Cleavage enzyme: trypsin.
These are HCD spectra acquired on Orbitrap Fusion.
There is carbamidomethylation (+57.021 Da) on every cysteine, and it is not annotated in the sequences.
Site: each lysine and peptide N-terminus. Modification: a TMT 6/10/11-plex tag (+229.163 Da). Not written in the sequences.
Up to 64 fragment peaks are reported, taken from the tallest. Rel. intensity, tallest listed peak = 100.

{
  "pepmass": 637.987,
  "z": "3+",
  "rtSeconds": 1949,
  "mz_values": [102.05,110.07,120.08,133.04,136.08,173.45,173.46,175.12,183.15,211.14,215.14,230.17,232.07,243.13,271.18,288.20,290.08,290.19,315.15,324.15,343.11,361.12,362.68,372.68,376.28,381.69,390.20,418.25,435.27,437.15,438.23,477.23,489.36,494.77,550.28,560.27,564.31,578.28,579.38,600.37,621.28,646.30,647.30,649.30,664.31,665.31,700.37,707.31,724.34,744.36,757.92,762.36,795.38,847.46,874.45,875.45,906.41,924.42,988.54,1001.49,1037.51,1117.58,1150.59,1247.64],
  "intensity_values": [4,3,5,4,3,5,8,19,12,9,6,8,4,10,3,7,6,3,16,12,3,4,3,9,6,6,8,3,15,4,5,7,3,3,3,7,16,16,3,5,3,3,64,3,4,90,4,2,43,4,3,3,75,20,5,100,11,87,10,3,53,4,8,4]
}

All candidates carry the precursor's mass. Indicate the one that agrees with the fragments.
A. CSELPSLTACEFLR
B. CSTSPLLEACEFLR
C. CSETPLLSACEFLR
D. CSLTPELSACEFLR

Best fit: B

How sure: 0.99
Explained peaks: immonium E (102.05); immonium F (120.08); immonium C(cam) (133.04); y1 (175.12); internal-PL-CO (183.15); internal-PL (211.14); internal-LE-CO (215.14); cleaved tag (230.17); internal-AC (232.07); internal-LE (243.13); y2-NH3 (271.18); y2 (288.20); internal-CE (290.08); internal-EAC-H2O (343.11); internal-EAC (361.12); y5^2+ (362.68); b1 (390.20); y3-NH3 (418.25); y3 (435.27); internal-CEF (437.15); b2 (477.23); a3 (550.28); b3-H2O (560.27); y4 (564.31); b3 (578.28); b4-H2O (647.30); b4 (665.31); y5-NH3 (707.31); y5 (724.34); b5-H2O (744.36); b5 (762.36); y6 (795.38); a6 (847.46); b6 (875.45); y7-H2O (906.41); y7 (924.42); b7 (988.54); y8 (1037.51); b8 (1117.58); y9 (1150.59); y10 (1247.64)